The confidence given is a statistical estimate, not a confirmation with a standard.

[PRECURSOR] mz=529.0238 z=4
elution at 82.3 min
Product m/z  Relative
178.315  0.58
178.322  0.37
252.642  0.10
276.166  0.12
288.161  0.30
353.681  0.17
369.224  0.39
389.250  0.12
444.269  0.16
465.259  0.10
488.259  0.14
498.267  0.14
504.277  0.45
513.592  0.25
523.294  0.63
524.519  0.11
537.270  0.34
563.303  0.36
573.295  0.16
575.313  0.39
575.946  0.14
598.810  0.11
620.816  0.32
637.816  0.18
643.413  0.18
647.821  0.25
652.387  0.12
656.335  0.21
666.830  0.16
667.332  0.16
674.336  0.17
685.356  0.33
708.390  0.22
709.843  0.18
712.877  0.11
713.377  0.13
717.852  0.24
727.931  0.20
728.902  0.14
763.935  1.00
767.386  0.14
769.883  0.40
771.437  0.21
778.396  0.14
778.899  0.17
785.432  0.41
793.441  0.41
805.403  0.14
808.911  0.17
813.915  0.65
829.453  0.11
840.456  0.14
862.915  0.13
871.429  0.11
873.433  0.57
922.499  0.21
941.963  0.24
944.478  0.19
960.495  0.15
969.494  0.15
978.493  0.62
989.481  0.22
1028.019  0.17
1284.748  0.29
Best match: TLHEVVSGERDALMADITR
Estimated confidence: 99%
PTMs: none | Chemical formula: C88H149N27O31S | Calculated mass: 2112.0634 Da | Precursor error: +1.3 ppm | Share of listed intensity explained: 58% | Bond coverage: 17 of 18
Identified fragments: 276.166 y2, 389.250 y3, 504.277 y4, 252.642 y4++, 575.313 y5, 288.161 y5++, 353.681 y6++, 674.336 y12++, 717.852 y13++, 767.386 y14++, 488.259 z4, 989.481 z9, 573.295 z10++, 637.816 z11++, 709.843 z13++, 808.911 z15++, 873.433 z16++, 941.963 z17++, 647.821 b12++, 769.883 b14++, 513.592 b14+++, 805.403 b15++, 537.270 b15+++, 862.915 b16++, 369.224 c3, 498.267 c4, 840.456 c8, 969.494 c9, 563.303 c10++, 620.816 c11++, 656.335 c12++, 712.877 c13++, 778.396 c14++, 813.915 c15++, 871.429 c16++, 978.493 c18++, 524.519 precursor-H2O++++, 713.377 c13++ M+1, 778.899 c14++ M+1

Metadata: Sample details: organism: Homo sapiens; method: Orbitrap Fusion Lumos, trypsin digest, EThcD. The peptides come from proteins digested with trypsin. Which fragmentation method? EThcD.